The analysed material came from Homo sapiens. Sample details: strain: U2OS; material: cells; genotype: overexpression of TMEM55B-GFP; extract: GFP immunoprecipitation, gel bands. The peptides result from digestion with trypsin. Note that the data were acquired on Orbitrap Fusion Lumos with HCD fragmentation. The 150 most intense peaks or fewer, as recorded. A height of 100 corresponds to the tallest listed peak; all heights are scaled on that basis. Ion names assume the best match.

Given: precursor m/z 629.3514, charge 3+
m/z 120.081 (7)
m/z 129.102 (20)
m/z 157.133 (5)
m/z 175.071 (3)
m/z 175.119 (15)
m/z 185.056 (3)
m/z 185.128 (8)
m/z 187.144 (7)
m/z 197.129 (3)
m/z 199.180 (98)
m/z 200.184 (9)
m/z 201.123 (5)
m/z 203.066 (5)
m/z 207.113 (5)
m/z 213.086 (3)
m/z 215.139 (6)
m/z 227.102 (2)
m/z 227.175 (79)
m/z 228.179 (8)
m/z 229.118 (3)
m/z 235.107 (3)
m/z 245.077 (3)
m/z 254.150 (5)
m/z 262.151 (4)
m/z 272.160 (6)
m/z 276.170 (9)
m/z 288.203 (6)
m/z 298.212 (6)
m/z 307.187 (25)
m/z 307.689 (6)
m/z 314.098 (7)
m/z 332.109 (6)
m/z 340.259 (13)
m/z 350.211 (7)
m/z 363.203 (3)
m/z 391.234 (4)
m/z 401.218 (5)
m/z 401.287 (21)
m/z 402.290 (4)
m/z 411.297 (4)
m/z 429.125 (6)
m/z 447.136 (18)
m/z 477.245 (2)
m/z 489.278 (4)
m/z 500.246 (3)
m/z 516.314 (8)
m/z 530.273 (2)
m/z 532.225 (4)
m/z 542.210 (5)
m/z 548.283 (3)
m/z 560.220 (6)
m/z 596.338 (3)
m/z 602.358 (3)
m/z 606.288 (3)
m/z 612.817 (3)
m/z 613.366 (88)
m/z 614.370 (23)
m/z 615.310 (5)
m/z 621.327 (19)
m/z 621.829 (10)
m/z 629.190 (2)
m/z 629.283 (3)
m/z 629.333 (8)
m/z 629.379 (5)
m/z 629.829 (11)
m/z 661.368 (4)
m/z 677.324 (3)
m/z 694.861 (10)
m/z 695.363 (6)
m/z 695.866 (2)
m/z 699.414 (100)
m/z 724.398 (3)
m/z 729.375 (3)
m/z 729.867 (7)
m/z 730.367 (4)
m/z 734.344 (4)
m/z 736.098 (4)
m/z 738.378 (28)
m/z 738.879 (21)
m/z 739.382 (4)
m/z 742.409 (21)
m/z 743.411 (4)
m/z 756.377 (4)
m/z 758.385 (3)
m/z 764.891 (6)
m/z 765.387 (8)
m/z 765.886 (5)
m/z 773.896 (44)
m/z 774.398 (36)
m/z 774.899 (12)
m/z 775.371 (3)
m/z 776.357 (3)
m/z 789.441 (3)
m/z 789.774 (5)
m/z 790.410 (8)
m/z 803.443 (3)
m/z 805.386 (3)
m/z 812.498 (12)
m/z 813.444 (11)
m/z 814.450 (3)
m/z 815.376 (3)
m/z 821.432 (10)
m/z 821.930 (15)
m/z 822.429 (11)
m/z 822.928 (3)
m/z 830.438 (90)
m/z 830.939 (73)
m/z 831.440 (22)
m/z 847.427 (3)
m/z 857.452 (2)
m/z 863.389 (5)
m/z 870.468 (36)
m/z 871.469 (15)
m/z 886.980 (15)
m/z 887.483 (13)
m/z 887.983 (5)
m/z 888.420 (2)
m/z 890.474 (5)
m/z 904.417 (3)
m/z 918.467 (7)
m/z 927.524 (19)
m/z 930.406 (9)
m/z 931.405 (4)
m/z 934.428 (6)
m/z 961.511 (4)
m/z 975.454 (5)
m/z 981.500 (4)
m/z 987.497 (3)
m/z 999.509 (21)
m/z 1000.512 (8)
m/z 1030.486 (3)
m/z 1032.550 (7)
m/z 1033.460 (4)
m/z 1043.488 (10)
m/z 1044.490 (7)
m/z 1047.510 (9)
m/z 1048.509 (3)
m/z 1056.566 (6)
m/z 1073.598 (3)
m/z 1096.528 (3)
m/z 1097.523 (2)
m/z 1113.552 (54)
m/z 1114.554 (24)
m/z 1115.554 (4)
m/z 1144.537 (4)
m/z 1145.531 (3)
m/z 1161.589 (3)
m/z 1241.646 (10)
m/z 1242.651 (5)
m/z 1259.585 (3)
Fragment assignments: 175.119 (y1 +R) | 288.203 (y2 +I) | 401.287 (y3 +L) | 516.314 (y4 +D) | 613.366 (y5 +P) | 307.187 (y5++) | 742.409 (y6 +E) | 813.444 (y7 +A) | 870.468 (y8 +G) | 999.509 (y9 +E) | 1113.552 (y10 +N) | 1241.646 (y11 +K) | 621.327 (y11++) | 694.861 (y12++ +F) | 738.378 (y13++ +S) | 773.896 (y14++ +A) | 830.438 (y15++ +L) | 886.980 (y16++ +L) | 227.175 (b2 +LL) | 340.259 (b3 +L) | 411.297 (b4 +A) | 1073.598 (b10) | 596.338 (y5-NH3) | 724.398 (y6-H2O) | 981.500 (y9-H2O) | 1096.528 (y10-NH3) | 612.817 (y11-NH3++) | 729.375 (y13-H2O++) | 729.867 (y13-NH3++) | 764.891 (y14-H2O++) | 765.387 (y14-NH3++) | 821.432 (y15-H2O++) | 821.930 (y15-NH3++) | 1056.566 (b10-NH3) | 199.180 (a2) | 157.133 (internal-LA-CO) | 185.128 (internal-LA) | 201.123 (internal-DL-CO) | 207.113 (internal-SF-CO) | 213.086 (internal-PD) | 227.102 (internal-EP) | 229.118 (internal-DL) | 235.107 (internal-SF) | 254.150 (internal-LAS-H2O) | 272.160 (internal-LAS) | 276.170 (internal-FK) | 298.212 (internal-LLA) | 363.203 (internal-SFK) | 477.245 (internal-SFKN) | 120.081 (Imm-F) | 200.184 (a2 M+1) | 228.179 (b2 M+1) | 307.689 (y5++ M+1) | 402.290 (y3 M+1) | 614.370 (y5 M+1) | 621.829 (y11++ M+1) | 695.363 (y12++ M+1) | 695.866 (y12++ M+2) | 730.367 (y13-NH3++ M+1) | 738.879 (y13++ M+1) | 739.382 (y13++ M+2) | 743.411 (y6 M+1) | 765.886 (y14-NH3++ M+1) | 774.398 (y14++ M+1) | 774.899 (y14++ M+2) | 814.450 (y7 M+1) | 822.429 (y15-NH3++ M+1) | 822.928 (y15-NH3++ M+2) | 830.939 (y15++ M+1) | 831.440 (y15++ M+2) | 871.469 (y8 M+1) | 887.483 (y16++ M+1) | 887.983 (y16++ M+2) | 1000.512 (y9 M+1) | 1097.523 (y10-NH3 M+1) | 1114.554 (y10 M+1) | 1115.554 (y10 M+2) | 1242.651 (y11 M+1)
Sequence: LLLASFKNEGAEPDLIR [99%]
Mods: none; Formula: C85H140N22O26; Calculated mass: 1885.0309 Da; Mass error: +0.8 ppm; Cleavages seen: 16 of 16; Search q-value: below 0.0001; From protein: Syntaxin-8 (STX8, Q9UNK0); Protein positions: 92-108; Residues whose order the peaks leave open: none